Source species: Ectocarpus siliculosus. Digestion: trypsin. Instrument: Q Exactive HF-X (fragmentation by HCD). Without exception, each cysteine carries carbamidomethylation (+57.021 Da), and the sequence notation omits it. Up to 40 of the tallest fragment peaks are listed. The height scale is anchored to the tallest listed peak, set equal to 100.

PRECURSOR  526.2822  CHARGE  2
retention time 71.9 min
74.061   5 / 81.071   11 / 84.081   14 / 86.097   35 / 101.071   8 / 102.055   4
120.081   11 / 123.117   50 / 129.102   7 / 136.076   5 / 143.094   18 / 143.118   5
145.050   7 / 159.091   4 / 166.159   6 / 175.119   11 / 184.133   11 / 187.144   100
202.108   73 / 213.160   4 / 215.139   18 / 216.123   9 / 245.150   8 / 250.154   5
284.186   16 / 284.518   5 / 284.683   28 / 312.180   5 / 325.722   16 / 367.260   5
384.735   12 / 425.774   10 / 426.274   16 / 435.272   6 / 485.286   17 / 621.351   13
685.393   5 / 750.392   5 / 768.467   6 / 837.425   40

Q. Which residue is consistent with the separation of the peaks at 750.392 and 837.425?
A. That is a gap of 87.033, so it matches serine (S) (residue mass 87.032).

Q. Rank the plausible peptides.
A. TLSEWFLR, 0.99

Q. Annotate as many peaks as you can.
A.
  175.119 y1
  435.272 y3
  621.351 y4
  750.392 y5
  837.425 y6
  215.139 b2
  74.061 a1
  187.144 a2
  86.097 immonium L/I
  102.055 immonium E
  120.081 immonium F
  159.091 immonium W

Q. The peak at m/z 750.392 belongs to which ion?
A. The signal at m/z 750.392 is annotated y5: the last 5 residues (EWFLR), charge 1+.

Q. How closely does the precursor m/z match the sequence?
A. Error 0.0 ppm vs. calculated m/z 526.2822.